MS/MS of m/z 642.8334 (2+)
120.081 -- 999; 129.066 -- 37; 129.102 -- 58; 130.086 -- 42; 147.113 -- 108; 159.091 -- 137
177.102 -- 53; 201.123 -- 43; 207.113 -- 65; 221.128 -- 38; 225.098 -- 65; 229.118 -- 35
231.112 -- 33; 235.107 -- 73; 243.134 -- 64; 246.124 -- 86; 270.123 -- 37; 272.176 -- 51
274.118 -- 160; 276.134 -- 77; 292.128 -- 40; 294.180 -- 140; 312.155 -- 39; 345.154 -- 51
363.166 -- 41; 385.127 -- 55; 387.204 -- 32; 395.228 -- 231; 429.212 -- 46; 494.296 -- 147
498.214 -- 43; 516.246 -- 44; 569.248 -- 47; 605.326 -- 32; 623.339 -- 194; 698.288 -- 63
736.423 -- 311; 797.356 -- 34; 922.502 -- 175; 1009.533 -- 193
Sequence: AGFSWIEVTFK
Probability correct: 99%
Not ruled out: none in contention
Formula: C63H89N13O16
Precursor mass error: -2.2 ppm
Share of listed intensity explained: 87%
Backbone bonds with an ion: 9 of 10
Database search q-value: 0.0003
Protein: Inter-alpha-trypsin inhibitor heavy chain H4 (ITIH4, Q14624)
Observed mass: 1283.652 Da
Stretches of unproven order: A1-G2
Peaks accounted for: 120.081 (imm F), 129.066 (b2), 129.102 (y1-H2O), 130.086 (y1-NH3), 147.113 (y1), 159.091 (imm W), 201.123 (int. VT), 207.113 (int. FS-CO), 229.118 (int. EV), 235.107 (int. FS), 243.134 (int. IE), 246.124 (int. SW-CO), 274.118 (int. SW), 276.134 (b3), 292.128 (int. GFS), 294.180 (y2), 345.154 (b4-H2O), 363.166 (b4), 387.204 (int. SWI), 395.228 (y3), 429.212 (int. WIE), 494.296 (y4), 516.246 (int. SWIE), 605.326 (y5-H2O), 623.339 (y5), 736.423 (y6), 922.502 (y7), 1009.533 (y8)

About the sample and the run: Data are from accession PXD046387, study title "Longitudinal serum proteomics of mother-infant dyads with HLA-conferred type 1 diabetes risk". The specimen is from Homo sapiens. Sample details: material: cord blood serum; clinical group: HLA-conferred type 1 diabetes risk; time: birth. The enzyme used for digestion was trypsin. The spectra come from Q Exactive HF, and fragmentation was by HCD.